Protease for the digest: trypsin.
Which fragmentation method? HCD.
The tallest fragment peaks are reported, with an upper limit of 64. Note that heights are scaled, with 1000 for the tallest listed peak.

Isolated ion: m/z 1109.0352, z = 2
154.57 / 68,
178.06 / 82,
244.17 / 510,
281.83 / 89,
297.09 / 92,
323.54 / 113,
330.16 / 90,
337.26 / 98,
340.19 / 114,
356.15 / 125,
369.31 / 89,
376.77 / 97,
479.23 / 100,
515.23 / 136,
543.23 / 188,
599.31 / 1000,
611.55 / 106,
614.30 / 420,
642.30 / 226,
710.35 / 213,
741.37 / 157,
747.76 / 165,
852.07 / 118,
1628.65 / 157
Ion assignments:
- 244.17: y2+
- 599.31: y6+
- 543.23: b5+
- 642.30: b6+
- 741.37: b7+
- 515.23: a5+
- 614.30: a6+
- 340.19: internal PLE
- 356.15: internal PGSN
Plausible peptides: {"GQYGHVVIDM(ox)YPLEPGSNPK": 0.90}
Modifications: oxidation on M10 | Molecular formula: C99H149N25O31S | Calculated monoisotopic mass: 2216.0572 Da | Backbone bonds with an ion: 5 of 19 | Measured neutral mass: 2216.056 Da | Order taken from the database: G1-H5, I8-E14, P15-N18, P19-K20